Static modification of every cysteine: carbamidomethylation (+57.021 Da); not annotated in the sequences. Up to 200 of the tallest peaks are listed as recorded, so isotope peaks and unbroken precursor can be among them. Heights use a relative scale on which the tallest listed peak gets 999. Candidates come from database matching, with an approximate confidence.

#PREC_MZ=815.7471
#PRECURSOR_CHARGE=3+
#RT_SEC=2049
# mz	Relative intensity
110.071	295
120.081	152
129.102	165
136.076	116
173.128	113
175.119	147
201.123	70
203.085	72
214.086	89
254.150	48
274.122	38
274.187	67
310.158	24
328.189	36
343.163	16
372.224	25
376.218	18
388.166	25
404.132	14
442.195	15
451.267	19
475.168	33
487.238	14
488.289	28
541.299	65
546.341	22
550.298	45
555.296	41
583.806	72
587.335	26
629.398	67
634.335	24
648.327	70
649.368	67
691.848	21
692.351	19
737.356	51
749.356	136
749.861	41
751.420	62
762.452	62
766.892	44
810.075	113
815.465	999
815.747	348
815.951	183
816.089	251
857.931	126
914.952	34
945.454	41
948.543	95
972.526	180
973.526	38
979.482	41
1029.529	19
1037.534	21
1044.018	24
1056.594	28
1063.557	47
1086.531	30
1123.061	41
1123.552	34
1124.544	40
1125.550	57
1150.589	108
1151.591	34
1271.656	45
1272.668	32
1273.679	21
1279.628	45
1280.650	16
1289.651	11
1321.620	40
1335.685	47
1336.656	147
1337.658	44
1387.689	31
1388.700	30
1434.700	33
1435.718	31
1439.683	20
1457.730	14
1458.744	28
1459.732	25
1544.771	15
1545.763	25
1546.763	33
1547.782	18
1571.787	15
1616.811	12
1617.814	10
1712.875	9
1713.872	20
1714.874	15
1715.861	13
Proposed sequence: ILYRPSGANHGESDWLVFEVR - 0.99
Modifications: none | Elemental formula: C111H165N31O32 | Monoisotopic mass: 2444.2237 Da | Precursor error: -1.7 ppm | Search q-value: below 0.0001 | Protein: Roundabout homolog 1 (ROBO1, Q9Y6N7) | Protein positions: 709-729 | Organism: Homo sapiens
Matched peaks: 110.071 [immonium H]; 120.081 [immonium F]; 136.076 [immonium Y]; 175.119 [y1]; 274.187 [y2]; 372.224 [b3-18]; 546.341 [b4]; 550.298 [y4]; 555.296 [b10(2+)]; 583.806 [b11(2+)]; 648.327 [b12(2+)]; 649.368 [y5]; 691.848 [b13(2+)]; 692.351 [b13(2+)+i]; 737.356 [y12(2+)]; 749.356 [b14(2+)]; 749.861 [b14(2+)+i]; 762.452 [y6]; 810.075 [prec-17(3+)]; 815.747 [prec(3+)]; 972.526 [b9]; 973.526 [b9+i]; 1063.557 [y8]; 1086.531 [b19(2+)]; 1150.589 [y9]; 1151.591 [y9+i]; 1279.628 [y10]; 1336.656 [y11]; 1337.658 [y11+i]

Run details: The sample originates from Homo sapiens. Digestion: trypsin. Fragmented using HCD.